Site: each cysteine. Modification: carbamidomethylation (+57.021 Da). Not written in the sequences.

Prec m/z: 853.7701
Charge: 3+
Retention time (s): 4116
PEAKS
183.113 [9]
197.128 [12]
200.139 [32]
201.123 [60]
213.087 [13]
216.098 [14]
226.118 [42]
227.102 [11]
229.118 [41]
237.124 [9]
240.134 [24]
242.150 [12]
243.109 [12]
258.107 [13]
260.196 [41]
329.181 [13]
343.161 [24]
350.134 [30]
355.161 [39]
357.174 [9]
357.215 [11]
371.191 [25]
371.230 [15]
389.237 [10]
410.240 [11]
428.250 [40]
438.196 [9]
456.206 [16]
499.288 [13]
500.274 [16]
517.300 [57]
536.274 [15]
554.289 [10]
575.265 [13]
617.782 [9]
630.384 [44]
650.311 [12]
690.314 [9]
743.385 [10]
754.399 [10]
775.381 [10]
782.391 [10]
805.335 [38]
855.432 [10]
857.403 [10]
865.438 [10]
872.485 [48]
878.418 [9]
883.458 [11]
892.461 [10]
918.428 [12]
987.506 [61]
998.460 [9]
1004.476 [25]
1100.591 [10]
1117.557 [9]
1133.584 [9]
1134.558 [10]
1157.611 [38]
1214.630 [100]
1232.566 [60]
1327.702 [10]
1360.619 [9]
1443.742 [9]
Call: VEKAPQETYADIGGLDNQIQEIK - very high
Chemical formula: C111H179N29O40; Monoisotopic mass: 2558.2864 Da; Explained intensity: 73%; Protein match: 26S proteasome regulatory subunit 4 (PSMC1, P62191); Location: 176-198; Organism: Homo sapiens; Observed mass: 2558.288 Da; Order not fixed by the main ion series: V1-E2, P5-E7, Y9-A10, N17-Q18, I22-K23
Peaks accounted for: 260.196 y2 +IK, 389.237 y3 +E, 517.300 y4 +Q, 630.384 y5 +I, 872.485 y7 +NQ, 987.506 y8 +D, 1100.591 y9 +L, 1157.611 y10 +G, 1214.630 y11 +G, 1327.702 y12 +I, 229.118 b2 +VE, 357.215 b3 +K, 428.250 b4 +A, 782.391 b7 +PQE, 883.458 b8 +T, 1117.557 b10 +YA, 1232.566 b11 +D, 371.230 y3-H2O, 499.288 y4-H2O, 500.274 y4-NH3, 410.240 b4-H2O, 865.438 b8-H2O, 201.123 a2, 200.139 internal KA, 226.118 internal PQ, 242.150 internal QI, 243.109 internal NQ, 258.107 internal QE, 329.181 internal EKA, 343.161 internal LDN, 350.134 internal YAD, 355.161 internal PQE, 357.174 internal ADIG, 371.191 internal IQE, 456.206 internal PQET

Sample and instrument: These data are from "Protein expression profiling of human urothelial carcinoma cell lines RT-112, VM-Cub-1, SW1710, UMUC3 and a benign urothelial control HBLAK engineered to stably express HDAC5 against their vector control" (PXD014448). Species of origin: Homo sapiens. The sample: strain: SW1710; material: cultured cells; genotype: HDAC5 overexpression (lentiviral); health: urothelial carcinoma; medium: DMEM GlutaMAX with 10% fetal calf serum. Enzyme used for proteolysis: trypsin. Spectra were acquired by HCD fragmentation; the instrument was Q Exactive.